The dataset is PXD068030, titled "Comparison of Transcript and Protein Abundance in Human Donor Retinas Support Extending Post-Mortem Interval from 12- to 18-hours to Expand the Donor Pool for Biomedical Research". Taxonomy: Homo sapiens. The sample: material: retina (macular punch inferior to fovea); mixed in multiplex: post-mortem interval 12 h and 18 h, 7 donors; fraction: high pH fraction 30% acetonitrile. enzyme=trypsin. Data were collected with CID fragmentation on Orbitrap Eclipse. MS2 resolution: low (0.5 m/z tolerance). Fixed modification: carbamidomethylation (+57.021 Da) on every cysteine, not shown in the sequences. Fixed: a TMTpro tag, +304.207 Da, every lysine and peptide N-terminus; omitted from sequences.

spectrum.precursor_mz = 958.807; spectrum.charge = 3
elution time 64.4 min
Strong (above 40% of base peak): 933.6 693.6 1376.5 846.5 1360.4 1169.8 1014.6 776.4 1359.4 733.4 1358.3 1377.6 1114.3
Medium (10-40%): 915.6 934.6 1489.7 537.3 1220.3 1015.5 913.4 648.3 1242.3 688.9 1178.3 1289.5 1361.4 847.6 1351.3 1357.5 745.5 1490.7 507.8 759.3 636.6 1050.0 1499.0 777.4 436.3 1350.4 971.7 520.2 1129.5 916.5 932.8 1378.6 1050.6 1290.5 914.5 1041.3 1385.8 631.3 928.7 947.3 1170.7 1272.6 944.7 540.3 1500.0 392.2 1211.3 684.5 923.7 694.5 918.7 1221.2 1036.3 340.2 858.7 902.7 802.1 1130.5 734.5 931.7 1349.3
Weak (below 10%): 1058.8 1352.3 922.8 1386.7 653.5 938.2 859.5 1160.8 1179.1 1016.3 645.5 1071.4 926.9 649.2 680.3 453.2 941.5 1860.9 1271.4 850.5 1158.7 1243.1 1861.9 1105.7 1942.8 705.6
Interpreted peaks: 392.2 y3 +GCR, 520.2 y4 +Q, 648.3 y5 +Q, 776.4 y6 +Q, 913.4 y7 +H, 1014.6 y8 +T, 507.8 y8 2+, 1129.5 y9 +D, 1289.5 y10 +C, 645.5 y10 2+, 1376.5 y11 +S, 688.9 y11 2+, 1489.7 y12 +L, 745.5 y12 2+, 802.1 y13 2+ +L, 922.8 y15 2+ +QN, 971.7 y16 2+ +P, 1071.4 y18 2+ +LS, 1169.8 y20 2+ +PV, 1220.3 y21 2+ +T, 436.3 b1 +M, 537.3 b2 +T, 733.4 b4 +PV, 846.5 b5 +L, 933.6 b6 +S, 1158.7 b8 +PQ, 1385.8 b10 +NL, 693.6 b10 2+, 1499.0 b11 +L, 1860.9 b14 +SCD, 1050.0 b16 2+ +TH, 1114.3 b17 2+ +Q, 1178.3 b18 2+ +Q, 1242.3 b19 2+ +Q, 631.3 y5-NH3, 759.3 y6-NH3, 915.6 b6-H2O, 1041.3 b16-H2O 2+, 1272.6 b9 or y10-NH3, 649.2 y5 iso1, 734.5 b4 iso1, 777.4 y6 iso1, 847.6 b5 iso1, 914.5 y7 iso1, 916.5 b6-H2O iso1, 934.6 b6 iso1, 1015.5 y8 iso1, 1130.5 y9 iso1, 1290.5 y10 iso1, 1377.6 y11 iso1, 1386.7 b10 iso1, 1490.7 y12 iso1, 1500.0 b11 iso1, 1861.9 b14 iso1
Shortlist:
1. MTPVLSPQNLLSCDTHQQQGCR	high
Matched intensity: 69%
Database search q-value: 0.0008
Source protein: Tubulointerstitial nephritis antigen-like (TINAGL1, Q9GZM7)
Observed mass: 2873.399 Da
Termini: one end was not made by the enzyme